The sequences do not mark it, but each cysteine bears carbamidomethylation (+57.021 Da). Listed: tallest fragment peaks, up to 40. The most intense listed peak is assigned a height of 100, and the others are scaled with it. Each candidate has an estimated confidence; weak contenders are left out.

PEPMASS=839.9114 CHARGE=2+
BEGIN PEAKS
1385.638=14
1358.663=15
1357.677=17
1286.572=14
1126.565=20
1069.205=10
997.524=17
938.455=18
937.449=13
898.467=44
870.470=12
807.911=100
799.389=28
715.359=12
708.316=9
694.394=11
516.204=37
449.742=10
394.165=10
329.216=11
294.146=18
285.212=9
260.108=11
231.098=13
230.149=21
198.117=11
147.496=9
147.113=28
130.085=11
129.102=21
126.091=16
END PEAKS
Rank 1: REDDK[Acetyl]LVVECVM[Oxidation]K (prob. 99%)
Mods: acetylation on K5 and oxidation on M12
Calculated monoisotopic mass: 1677.8066 Da
Bonds covered: 7 of 12
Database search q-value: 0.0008
Observed mass: 1677.808 Da
Fragment annotation: 126.09 immonium K(ac)-NH3; 129.10 y1-H2O+; 130.09 y1-NH3+; 147.11 y1+; 230.15 y2-CH4SO+; 294.15 y2+; 329.22 y3-CH4SO+; 449.74 b7++; 516.20 b4+; 799.39 b6+; 807.91 prec-CH4SO++; 870.47 a7+; 898.47 b7+; 997.52 b8+; 1126.57 b9+

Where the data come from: The sample was obtained from Homo sapiens. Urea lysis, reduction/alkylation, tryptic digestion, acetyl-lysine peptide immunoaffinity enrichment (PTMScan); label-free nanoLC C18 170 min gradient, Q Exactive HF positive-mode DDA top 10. Sample details: strain: SGBS; material: differentiating adipocytes (cells); treatment: adipogenic differentiation; extract: acetyl-lysine immunoaffinity enriched peptides. The proteins had been digested by trypsin. The data come from Q Exactive HF.